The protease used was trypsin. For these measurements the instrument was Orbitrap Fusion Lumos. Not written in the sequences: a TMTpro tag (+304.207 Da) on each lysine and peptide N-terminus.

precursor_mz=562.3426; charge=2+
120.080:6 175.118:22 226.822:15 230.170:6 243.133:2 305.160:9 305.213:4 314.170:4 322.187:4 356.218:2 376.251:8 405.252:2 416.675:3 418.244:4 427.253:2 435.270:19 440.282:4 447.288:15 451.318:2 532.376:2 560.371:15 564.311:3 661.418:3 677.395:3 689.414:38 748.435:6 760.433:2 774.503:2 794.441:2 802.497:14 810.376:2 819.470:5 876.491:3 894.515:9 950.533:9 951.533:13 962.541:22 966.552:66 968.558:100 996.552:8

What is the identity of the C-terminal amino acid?
That is arginine (R).

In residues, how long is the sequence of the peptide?
Peptide length = 7 residues.

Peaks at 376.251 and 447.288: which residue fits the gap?
The gap is 71.037, which matches alanine (A), residue mass 71.037.

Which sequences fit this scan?
AAIELFR
Match confidence: 0.95

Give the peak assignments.
689.414	b4
175.118	y1
435.270	y3
560.371	b3
447.288	b2
802.497	b5
305.160	y2-NH3
376.251	b1
120.080	imm. F
748.435	y6
322.187	y2
305.213	cleaved tag
418.244	y3-NH3
314.170	int(AIE)
564.311	y4
677.395	y5
661.418	a4
532.376	a3
774.503	a5
427.253	int(AIEL)
356.218	int(IEL)

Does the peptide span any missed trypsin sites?
None present.

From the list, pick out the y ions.
y1, y2, y3, y4, y5 and y6.

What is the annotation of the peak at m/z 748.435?
It is y6 at m/z 748.435: the last 6 residues (AIELFR), charge 1+.

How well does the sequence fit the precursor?
By calculation the m/z is 562.3434, which means an error of -1.4 ppm.